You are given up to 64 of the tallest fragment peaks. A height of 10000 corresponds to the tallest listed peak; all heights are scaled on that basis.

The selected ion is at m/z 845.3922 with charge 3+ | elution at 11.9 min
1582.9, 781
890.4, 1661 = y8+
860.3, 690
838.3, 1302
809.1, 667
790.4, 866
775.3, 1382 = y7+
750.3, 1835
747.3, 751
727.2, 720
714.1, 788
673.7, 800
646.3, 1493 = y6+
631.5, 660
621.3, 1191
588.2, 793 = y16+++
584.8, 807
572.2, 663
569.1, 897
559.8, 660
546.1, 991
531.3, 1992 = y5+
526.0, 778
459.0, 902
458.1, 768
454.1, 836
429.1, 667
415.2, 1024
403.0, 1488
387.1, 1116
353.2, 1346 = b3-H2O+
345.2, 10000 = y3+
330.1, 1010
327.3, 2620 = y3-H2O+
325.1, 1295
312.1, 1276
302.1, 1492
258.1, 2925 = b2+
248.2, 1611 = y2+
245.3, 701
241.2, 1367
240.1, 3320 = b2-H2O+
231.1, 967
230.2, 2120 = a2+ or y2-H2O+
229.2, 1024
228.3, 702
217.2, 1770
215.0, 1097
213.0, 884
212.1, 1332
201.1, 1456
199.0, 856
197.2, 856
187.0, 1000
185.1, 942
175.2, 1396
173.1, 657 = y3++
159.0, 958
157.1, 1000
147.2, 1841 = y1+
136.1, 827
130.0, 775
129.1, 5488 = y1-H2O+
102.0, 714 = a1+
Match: EQLTDADTKDLTEALDEDADPTK
Certainty: fairly high
Molecular formula: C104H168N26O47; Cleavages seen: 9 of 22; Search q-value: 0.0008; Order not fixed by the main ion series: E1-Q2, L3-D7, T8-L15, A19-D20

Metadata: Protease: trypsin. Tandem mass spectra were obtained on Orbitrap Fusion Lumos. The fragment scans are low resolution (about ±0.5 m/z).